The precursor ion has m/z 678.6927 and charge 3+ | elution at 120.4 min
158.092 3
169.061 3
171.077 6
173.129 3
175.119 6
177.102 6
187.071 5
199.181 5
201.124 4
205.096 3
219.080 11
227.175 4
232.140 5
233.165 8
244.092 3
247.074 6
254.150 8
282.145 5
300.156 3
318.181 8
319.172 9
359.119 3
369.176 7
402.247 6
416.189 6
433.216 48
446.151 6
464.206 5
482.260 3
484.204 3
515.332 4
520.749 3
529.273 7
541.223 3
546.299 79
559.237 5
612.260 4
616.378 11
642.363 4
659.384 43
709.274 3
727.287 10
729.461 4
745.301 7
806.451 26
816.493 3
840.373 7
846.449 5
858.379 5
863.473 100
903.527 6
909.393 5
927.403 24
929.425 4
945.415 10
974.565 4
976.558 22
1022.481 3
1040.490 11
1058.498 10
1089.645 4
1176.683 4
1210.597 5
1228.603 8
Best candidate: EGISDQDLSLLGFILNSGR
Probability correct: 90%
Other candidates: none
PTMs: none; Formula: C88H144N24O31; Monoisotopic mass: 2033.0429 Da; Explained intensity: 83%; From protein: GTPase Der (der, P0A6P6); Residues: 296-314
What each peak is: y1 175.119, y2 232.140, y3 319.172, y4 433.216, y5 546.299, y6 659.384, y7 806.451, y8 863.473, y9 976.558, y10 1089.645, y11 1176.683, b2 187.071, b3 300.156, b7 745.301, b8 858.379, b9 945.415, b10 1058.498, b12 1228.603, y1-17 158.092, y4-17 416.189, y5-17 529.273, y6-17 642.363, y8-17 846.449, b2-18 169.061, b3-18 282.145, b4-18 369.176, b5-18 484.204, b6-18 612.260, b7-18 727.287, b8-18 840.373, b9-18 927.403, b10-18 1040.490, b12-18 1210.597, internal-IS-28 173.129, internal-GF-28 177.102, internal-LL-28 199.181, internal-IS 201.124, internal-GF 205.096, internal-LL 227.175, internal-DQ 244.092, internal-LGF 318.181, internal-DQD 359.119, internal-SDQD 446.151
Probable second peptide in the scan: DMATGEIEVLASSLTIINR (3+, m/z 678.36): b2 247.074, y3 402.247, y4 515.332, y5 616.378, y6 729.461, y7 816.493, y8 903.527, y9 974.565

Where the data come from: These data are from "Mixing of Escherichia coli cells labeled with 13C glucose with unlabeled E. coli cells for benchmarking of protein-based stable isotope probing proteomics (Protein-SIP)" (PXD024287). Organism of origin: Escherichia coli. Sample conditions: strain: K-12; material: cell pellet; medium: M9 minimal medium with glucose. Protein digestion was performed with trypsin. The instrument in this experiment was Q Exactive Plus; ions were fragmented by HCD.